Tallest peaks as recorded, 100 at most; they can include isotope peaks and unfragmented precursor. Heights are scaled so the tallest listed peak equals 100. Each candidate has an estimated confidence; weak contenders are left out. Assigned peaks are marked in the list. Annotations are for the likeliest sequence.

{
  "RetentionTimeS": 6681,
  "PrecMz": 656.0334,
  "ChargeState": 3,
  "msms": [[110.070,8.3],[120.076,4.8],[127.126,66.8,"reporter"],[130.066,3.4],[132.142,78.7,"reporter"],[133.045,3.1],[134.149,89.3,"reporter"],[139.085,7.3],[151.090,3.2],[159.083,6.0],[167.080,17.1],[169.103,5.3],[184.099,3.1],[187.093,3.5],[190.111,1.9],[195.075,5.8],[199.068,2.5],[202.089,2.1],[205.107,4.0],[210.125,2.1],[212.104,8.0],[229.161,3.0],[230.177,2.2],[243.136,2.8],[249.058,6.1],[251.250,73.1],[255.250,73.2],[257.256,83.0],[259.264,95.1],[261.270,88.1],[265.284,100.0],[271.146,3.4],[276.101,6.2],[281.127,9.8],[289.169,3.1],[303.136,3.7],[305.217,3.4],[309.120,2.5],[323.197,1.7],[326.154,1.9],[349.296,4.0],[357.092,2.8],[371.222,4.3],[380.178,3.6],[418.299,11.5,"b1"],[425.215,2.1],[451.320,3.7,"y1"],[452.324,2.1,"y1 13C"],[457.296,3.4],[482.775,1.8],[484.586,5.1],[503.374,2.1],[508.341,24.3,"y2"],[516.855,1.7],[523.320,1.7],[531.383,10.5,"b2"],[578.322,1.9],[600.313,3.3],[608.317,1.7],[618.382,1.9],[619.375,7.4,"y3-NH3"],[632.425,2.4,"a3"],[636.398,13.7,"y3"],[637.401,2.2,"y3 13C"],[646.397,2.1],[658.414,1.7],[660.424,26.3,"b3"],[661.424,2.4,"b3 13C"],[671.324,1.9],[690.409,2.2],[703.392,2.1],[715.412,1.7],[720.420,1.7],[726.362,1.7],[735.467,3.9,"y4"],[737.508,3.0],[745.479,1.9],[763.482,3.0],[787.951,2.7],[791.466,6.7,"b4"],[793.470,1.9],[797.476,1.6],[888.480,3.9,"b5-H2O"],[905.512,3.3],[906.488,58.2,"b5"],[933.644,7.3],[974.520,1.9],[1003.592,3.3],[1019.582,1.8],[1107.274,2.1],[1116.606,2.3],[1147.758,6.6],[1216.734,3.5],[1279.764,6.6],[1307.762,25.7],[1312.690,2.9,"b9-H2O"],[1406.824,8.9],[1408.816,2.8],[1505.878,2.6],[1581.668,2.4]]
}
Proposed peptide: (+304.21)-ILEMDPNNVQGK(+304.21), very high, 99%
Calculated mass: 1965.0850 Da
Precursor error: -3.4 ppm
Share of listed intensity explained: 34%
Bond coverage: 9 of 11
Observed mass: 1965.078 Da
Residues the ladder does not order: P6-N8

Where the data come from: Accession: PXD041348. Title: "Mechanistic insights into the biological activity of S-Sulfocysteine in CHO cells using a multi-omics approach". The sample was obtained from Cricetulus griseus. Sample details: run type: fraction series; strain: CHO-K1 GS; material: cells; extract: tryptic peptides, high pH reversed-phase fraction; fraction: fraction 3. Protein cleavage by trypsin. Recorded on timsTOF Pro.